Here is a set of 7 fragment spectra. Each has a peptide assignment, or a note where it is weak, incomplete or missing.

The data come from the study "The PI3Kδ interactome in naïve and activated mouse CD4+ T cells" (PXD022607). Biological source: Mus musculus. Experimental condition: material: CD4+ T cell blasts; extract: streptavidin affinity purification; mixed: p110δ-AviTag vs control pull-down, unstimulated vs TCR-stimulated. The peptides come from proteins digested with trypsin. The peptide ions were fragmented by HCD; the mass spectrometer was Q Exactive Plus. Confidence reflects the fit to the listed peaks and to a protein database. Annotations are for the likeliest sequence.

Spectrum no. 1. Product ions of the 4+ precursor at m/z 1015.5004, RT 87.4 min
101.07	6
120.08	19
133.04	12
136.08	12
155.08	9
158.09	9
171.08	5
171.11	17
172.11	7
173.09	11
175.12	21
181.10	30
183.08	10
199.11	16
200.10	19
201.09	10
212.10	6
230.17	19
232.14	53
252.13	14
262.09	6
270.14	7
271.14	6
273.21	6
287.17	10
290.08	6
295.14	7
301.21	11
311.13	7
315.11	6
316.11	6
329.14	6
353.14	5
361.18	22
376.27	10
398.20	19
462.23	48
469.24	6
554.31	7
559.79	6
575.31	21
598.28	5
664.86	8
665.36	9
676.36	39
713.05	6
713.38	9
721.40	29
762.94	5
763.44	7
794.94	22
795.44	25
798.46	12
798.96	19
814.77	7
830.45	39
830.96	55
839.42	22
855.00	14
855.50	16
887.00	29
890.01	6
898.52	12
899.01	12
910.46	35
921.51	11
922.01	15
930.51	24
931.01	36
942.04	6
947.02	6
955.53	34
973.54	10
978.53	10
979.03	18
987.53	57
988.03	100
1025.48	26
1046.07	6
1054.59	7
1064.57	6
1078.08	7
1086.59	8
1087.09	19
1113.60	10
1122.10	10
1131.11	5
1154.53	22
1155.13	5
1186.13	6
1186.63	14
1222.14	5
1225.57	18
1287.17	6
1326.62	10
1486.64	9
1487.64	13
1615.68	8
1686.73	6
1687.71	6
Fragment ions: 175.12 y1 +R, 232.14 y2 +G, 361.18 y3 +E, 181.10 y3^2+, 462.23 y4 +T, 575.31 y5 +L, 676.36 y6 +T, 839.42 y7 +Y, 910.46 y8 +A, 1025.48 y9 +D, 1154.53 y10 +E, 1225.57 y11 +A, 1326.62 y12 +T, 1486.64 y13 +C[+57.0215], 1615.68 y14 +E, 1686.73 y15 +A, 301.21 b1 +[+229.1629]-A, 559.79 b8^2+, 664.86 b10^2+ +PI, 721.40 b11^2+ +I, 794.94 b12^2+ +F, 830.45 b13^2+ +A, 887.00 b14^2+ +L, 930.51 b15^2+ +S, 987.53 b16^2+ +N, 1086.59 b18^2+ +PT, 1122.10 b19^2+ +A, 1186.13 b20^2+ +Q, 158.09 y1-17, 1054.59 b8-64, 921.51 b15-18^2+, 922.01 b15-17^2+, 978.53 b16-18^2+, 979.03 b16-17^2+, 1078.08 b18-17^2+, 273.21 a1, 155.08 int(TA-18), 171.11 int(PT-28), 172.11 int(AQ-28), 173.09 int(TA), 183.08 int(AE-18), 199.11 int(PT), 200.10 int(AQ), 201.09 int(AE), 212.10 int(NP), 252.13 int(PTA-18), 262.09 int(C[+57.0215]T), 270.14 int(PTA), 271.14 int(AQA), 290.08 int(EC[+57.0215]), 311.13 int(QAE-18), 316.11 int(AED), 329.14 int(QAE), 398.20 int(PTAQ), 469.24 int(PTAQA), 598.28 int(PTAQAE), 101.07 Imm-Q, 120.08 Imm-F, 133.04 Imm-C(cam), 136.08 Imm-Y, 230.17 intact tag, 665.36 b10^2+ M+1, 795.44 b12^2+ M+1, 830.96 b13^2+ M+1, 931.01 b15^2+ M+1, 988.03 b16^2+ M+1, 1087.09 b18^2+ M+1, 1186.63 b20^2+ M+1, 1487.64 y13 M+1
Proposed peptides:
  [+229.1629]-AM[+15.9949]ASINERPIIFALSNPTAQAEC[+57.0215]TAEDAYTLTEGR via the M+2 peak 0.90
  [+229.1629]-AM[+15.9949]ASINERPIIFALSNPTAQ[+0.9840]AEC[+57.0215]TAEDAYTLTEGR via the M+1 peak 0.05
A deamidated peptide is hard to tell from a heavier isotope of the unmodified one.
Protein match: NAD-dependent malic enzyme, mitochondrial (Me2, Q99KE1)

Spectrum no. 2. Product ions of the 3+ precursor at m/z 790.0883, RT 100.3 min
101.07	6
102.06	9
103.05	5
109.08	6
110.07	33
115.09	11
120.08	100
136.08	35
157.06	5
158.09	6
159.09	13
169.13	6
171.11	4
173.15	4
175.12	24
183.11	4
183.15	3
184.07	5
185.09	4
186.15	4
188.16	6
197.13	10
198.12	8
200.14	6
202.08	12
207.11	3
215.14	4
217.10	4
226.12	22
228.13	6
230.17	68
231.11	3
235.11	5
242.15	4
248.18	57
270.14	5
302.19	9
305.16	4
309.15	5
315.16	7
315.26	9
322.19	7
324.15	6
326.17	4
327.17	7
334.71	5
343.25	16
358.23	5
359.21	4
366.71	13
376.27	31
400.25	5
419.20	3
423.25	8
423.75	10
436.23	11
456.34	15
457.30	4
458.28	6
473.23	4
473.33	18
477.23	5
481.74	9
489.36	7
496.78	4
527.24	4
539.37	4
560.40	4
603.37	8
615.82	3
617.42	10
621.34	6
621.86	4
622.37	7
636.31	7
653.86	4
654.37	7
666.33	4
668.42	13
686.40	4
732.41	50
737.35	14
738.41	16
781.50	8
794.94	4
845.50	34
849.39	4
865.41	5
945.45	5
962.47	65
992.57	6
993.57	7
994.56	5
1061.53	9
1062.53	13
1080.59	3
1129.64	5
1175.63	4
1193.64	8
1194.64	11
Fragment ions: 175.12 y1 +R, 322.19 y2 +F, 436.23 y3 +N, 636.31 y5 +AE, 737.35 y6 +T, 865.41 y7 +Q, 962.47 y8 +P, 481.74 y8^2+, 1061.53 y9 +V, 343.25 b1 +[+229.1629]-I, 456.34 b2 +I, 603.37 b3 +M[+15.9949], 732.41 b4 +E, 845.50 b5 +L, 992.57 b6 +F, 1193.64 b8 +SN, 158.09 y1-17, 305.16 y2-17, 419.20 y3-17, 945.45 y8-17, 473.23 y8-17^2+, 539.37 b3-64, 668.42 b4-64, 781.50 b5-64, 1129.64 b8-64, 1175.63 b8-18, 315.26 a1, 309.15 int(PQT-18), 315.16 int(SNI), 327.17 int(PQT), 477.23 int(ELFS), 527.24 int(PQTAE), 101.07 Imm-Q, 102.06 Imm-E, 120.08 Imm-F, 230.17 intact tag, 993.57 b6 M+1, 1062.53 y9 M+1, 1194.64 b8 M+1
Proposed peptides:
  [+229.1629]-IIM[+15.9949]ELFSNIVPQTAENFR via the M+1 peak 0.99
Protein match: E3 SUMO-protein ligase RanBP2 (Ranbp2, Q9ERU9)

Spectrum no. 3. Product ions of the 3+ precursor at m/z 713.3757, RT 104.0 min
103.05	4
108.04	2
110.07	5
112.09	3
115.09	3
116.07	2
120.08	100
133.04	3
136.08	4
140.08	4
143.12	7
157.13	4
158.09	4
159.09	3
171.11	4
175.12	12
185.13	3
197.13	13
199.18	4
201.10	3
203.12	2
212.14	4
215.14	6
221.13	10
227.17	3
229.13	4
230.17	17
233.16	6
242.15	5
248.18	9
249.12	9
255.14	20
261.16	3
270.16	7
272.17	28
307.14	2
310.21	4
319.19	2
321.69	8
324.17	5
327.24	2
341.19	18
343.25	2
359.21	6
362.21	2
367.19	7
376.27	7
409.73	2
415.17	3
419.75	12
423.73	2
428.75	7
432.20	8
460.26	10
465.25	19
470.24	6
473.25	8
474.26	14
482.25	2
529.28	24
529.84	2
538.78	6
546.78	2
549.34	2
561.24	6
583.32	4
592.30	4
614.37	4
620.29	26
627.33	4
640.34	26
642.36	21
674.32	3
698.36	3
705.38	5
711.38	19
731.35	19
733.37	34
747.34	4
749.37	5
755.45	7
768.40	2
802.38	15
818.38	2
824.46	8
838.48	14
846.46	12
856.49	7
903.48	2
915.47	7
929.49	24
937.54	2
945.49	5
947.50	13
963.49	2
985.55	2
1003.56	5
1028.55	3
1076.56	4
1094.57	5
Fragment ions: nothing assigned
Proposed peptides: unknown

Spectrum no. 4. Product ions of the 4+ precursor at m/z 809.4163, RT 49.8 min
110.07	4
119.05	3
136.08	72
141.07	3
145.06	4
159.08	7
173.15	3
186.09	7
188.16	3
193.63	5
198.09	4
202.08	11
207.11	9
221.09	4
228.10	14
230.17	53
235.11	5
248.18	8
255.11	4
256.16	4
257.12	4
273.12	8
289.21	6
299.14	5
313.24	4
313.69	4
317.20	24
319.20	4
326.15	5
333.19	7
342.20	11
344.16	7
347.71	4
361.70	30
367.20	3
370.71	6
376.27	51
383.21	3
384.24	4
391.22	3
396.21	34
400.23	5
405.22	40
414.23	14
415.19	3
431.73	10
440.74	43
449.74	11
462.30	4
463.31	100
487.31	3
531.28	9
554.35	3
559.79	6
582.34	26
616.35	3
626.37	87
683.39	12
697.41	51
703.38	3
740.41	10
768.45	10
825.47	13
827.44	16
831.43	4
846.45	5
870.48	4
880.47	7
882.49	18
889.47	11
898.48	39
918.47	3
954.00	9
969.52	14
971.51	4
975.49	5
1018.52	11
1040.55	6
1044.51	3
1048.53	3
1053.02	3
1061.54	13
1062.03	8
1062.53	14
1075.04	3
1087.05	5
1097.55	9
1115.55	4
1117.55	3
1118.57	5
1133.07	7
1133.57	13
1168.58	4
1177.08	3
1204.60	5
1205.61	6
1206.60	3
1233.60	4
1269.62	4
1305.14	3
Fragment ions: 376.27 y1 +K[+229.1629], 463.31 y2 +S, 626.37 y3 +Y, 313.69 y3^2+, 697.41 y4 +A, 768.45 y5 +A, 825.47 y6 +G, 882.49 y7 +G, 969.52 y8 +S, 1040.55 y9 +A, 971.51 y15^2+, 1087.05 y18^2+ +GSS, 1168.58 y19^2+ +Y, 317.20 b1 +[+229.1629]-S, 582.34 b4 +PPA, 683.39 b5 +T, 740.41 b6 +G, 827.44 b7 +S, 898.48 b8 +A, 1061.54 b9 +Y, 1118.57 b10 +G, 889.47 b14^2+, 954.00 b15^2+ +E, 1018.52 b16^2+ +E, 1062.03 b17^2+ +S, 1097.55 b18^2+ +A, 1133.07 b19^2+ +A, 1233.60 b22^2+ +SGG, 880.47 b8-18, 1053.02 b17-18^2+, 289.21 a1, 554.35 a4, 870.48 a8, 141.07 int(TG-18), 145.06 int(GS), 159.08 int(TG), 186.09 int(GGA), 202.08 int(SGG), 207.11 int(AY-28), 221.09 int(YG), 235.11 int(AY), 257.12 int(GGAA), 273.12 int(ASGG), 367.20 int(PPAT), 487.31 int(K[+229.1629]E), 616.35 int(K[+229.1629]EE), 703.38 int(K[+229.1629]EES), 136.08 Imm-Y, 230.17 intact tag, 1062.53 b17^2+ M+1, 1133.57 b19^2+ M+1
Proposed peptides:
  [+229.1629]-SPPATGSAYGSSQK[+229.1629]EESAASGGAAYSK[+229.1629] via the M+1 peak 0.99
Protein match: Thyroid hormone receptor-associated protein 3 (Thrap3, Q569Z6)

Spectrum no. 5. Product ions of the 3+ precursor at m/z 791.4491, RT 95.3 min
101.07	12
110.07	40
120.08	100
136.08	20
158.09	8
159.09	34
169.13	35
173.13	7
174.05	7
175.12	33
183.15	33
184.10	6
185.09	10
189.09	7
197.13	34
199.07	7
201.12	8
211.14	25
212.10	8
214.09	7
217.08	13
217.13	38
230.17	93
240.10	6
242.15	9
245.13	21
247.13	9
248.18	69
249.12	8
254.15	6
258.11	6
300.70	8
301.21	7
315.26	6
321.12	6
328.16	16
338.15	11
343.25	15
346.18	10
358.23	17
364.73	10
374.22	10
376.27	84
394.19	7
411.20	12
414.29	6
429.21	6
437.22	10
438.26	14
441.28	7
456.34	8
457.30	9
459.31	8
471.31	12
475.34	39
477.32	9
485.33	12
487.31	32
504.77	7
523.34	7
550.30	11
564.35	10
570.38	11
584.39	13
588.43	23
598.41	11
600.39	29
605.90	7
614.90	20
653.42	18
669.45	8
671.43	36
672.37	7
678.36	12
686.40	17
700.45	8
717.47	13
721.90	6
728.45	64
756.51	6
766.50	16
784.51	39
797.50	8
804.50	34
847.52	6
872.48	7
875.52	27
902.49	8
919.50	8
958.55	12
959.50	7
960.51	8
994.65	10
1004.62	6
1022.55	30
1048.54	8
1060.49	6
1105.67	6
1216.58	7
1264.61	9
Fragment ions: 376.27 y1 +K[+229.1629], 475.34 y2 +V, 588.43 y3 +L, 717.47 y4 +E, 804.50 y5 +S, 1004.62 y7 +TV, 1105.67 y8 +T, 374.22 b2 +[+229.1629]-GS, 487.31 b3 +I, 600.39 b4 +L, 728.45 b5 +Q, 875.52 b6 +F, 1022.55 b7 +M[+15.9949], 958.55 b7-64, 459.31 a3, 700.45 a5, 847.52 a6, 328.16 int(PFT-18), 346.18 int(PFT), 101.07 Imm-Q, 120.08 Imm-F, 230.17 intact tag
Proposed peptides:
  [+229.1629]-GSILQFM[+15.9949]PFTTVSELVK[+229.1629] via the M+1 peak 0.99
Protein match: Mediator of RNA polymerase II transcription subunit 24 (Med24, Q99K74)

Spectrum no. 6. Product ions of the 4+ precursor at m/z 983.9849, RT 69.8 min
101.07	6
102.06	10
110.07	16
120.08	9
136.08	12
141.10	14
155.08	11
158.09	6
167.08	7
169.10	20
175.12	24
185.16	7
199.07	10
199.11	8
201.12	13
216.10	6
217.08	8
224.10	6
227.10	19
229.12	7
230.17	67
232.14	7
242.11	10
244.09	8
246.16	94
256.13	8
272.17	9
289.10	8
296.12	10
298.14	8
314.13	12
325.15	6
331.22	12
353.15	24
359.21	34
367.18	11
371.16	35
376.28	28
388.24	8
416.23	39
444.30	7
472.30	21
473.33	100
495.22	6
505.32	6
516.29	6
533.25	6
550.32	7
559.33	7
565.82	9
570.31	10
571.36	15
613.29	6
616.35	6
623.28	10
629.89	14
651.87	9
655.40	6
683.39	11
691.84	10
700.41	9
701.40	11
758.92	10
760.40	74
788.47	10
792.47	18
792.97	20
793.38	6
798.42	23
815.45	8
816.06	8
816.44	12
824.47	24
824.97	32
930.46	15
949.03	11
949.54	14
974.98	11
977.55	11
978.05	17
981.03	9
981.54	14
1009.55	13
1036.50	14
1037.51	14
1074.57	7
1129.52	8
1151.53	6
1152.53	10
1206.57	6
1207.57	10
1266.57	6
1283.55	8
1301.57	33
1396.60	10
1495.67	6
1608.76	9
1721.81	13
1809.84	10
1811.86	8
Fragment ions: 376.28 y1 +K[+229.1629], 505.32 y2 +E, 824.47 y10^2+, 981.03 y13^2+ +PSE, 1009.55 y14^2+ +G, 416.23 b2 +[+229.1629]-GE, 570.31 b4 +PG, 683.39 b5 +L, 798.42 b6 +D, 1129.52 b9 +SED, 1301.57 b11 +GD, 792.47 y10-64^2+, 949.03 y13-64^2+, 977.55 y14-64^2+, 1283.55 b11-18, 388.24 a2, 655.40 a5, 102.06 Imm-E, 230.17 intact tag, 792.97 y10-64^2+ M+1, 824.97 y10^2+ M+1, 949.54 y13-64^2+ M+1, 978.05 y14-64^2+ M+1, 981.54 y13^2+ M+1
Proposed peptides:
  [+229.1629]-GEPGLDSEDGDPASDLEGPSEPLDM[+15.9949]AEIK[+229.1629]EK[+229.1629] via the M+2 peak 0.90
Protein match: Double-stranded RNA-specific adenosine deaminase (Adar, Q99MU3)

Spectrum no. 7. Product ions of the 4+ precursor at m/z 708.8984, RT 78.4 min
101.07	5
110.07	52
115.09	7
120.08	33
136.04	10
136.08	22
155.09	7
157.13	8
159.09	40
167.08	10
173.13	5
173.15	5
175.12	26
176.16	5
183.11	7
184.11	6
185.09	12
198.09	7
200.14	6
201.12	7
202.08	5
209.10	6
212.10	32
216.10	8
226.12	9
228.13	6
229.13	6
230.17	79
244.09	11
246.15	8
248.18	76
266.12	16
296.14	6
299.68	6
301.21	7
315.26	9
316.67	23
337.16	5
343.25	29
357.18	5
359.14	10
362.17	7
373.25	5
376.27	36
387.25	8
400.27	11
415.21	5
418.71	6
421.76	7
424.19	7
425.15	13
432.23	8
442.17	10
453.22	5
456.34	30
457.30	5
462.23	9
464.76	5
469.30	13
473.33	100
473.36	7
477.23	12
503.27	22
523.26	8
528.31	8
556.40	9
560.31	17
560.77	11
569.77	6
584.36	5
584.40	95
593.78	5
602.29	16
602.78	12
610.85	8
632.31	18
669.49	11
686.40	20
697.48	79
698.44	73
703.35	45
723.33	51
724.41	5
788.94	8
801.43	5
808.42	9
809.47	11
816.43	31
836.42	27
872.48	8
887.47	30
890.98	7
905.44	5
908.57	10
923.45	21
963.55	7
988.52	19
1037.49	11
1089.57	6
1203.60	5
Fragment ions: 376.27 y1 +K[+229.1629], 473.33 y2 +P, 698.44 y4 +PQ, 963.55 y6 +HQ, 610.85 y9^2+ +VSA, 724.41 y11^2+ +NI, 788.94 y12^2+ +E, 343.25 b1 +[+229.1629]-L, 456.34 b2 +L, 584.40 b3 +Q, 697.48 b4 +L, 908.57 b6 +PN, 584.36 y3-17, 809.47 y5-17, 315.26 a1, 556.40 a3, 669.49 a4, 296.14 int(SAH), 337.16 int(AHQ), 357.18 int(ENI), 359.14 int(PNM[+15.9949]), 424.19 int(SAHQ), 101.07 Imm-Q, 110.07 Imm-H, 230.17 intact tag
Proposed peptides:
  [+229.1629]-LLQLPNM[+15.9949]TVENIVSAHQPQPK[+229.1629] via the M+1 peak 0.98
Protein match: Ubiquitin-associated protein 2 (Ubap2, Q91VX2)